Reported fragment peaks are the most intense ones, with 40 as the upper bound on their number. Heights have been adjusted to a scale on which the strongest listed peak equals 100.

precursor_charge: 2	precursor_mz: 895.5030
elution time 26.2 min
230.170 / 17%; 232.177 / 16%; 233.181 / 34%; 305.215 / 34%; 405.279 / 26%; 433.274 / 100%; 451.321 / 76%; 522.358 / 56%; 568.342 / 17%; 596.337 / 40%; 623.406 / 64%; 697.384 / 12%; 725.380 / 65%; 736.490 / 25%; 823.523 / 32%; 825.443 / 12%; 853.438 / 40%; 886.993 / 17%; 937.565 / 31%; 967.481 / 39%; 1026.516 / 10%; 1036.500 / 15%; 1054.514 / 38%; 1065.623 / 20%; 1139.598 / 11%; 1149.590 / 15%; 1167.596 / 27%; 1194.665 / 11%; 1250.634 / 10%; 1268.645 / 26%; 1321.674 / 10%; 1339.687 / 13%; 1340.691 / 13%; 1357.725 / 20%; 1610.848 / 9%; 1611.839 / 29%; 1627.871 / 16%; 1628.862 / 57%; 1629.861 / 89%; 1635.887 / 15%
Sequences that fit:
- [TMTpro]-QYEQNSLTAK[TMTpro] (99%)
Mods: a TMTpro tag on the N-terminus and a TMTpro tag on K10
Molecular formula: C66[13C]14H130N16[15N]4O25
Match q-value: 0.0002
Protein's organism: Homo sapiens
Annotated peaks:
- 433.27: b1
- 451.32: y1
- 725.38: b3
- 623.41: y3
- 522.36: y2
- 853.44: b4
- 596.34: b2
- 967.48: b5
- 1054.51: b6
- 305.22: tag ion
- 823.52: y5
- 937.57: y6
- 1167.60: b7
- 405.28: a1
- 1268.65: b8
- 736.49: y4
- 1065.62: y7
- 1357.73: y9
- 886.99: precursor-NH3(2+)
- 568.34: a2
- 1149.59: b7-H2O
- 1036.50: b6-H2O
- 1340.69: b9 M+1
- 1339.69: b9
- 825.44: a4
- 697.38: a3
- 1194.67: y8
- 1139.60: a7
- 1321.67: b9-H2O
- 1250.63: b8-H2O
- 1026.52: a6

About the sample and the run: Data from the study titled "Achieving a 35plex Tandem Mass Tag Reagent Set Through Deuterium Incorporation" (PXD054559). The sample was sourced from Homo sapiens. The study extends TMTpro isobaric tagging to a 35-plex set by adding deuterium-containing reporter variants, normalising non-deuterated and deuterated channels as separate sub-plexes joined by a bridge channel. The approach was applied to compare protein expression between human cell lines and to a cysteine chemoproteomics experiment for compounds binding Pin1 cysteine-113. Sample details: material: cells. Proteins were subjected to digestion with trypsin. Fragmentation technique: HCD.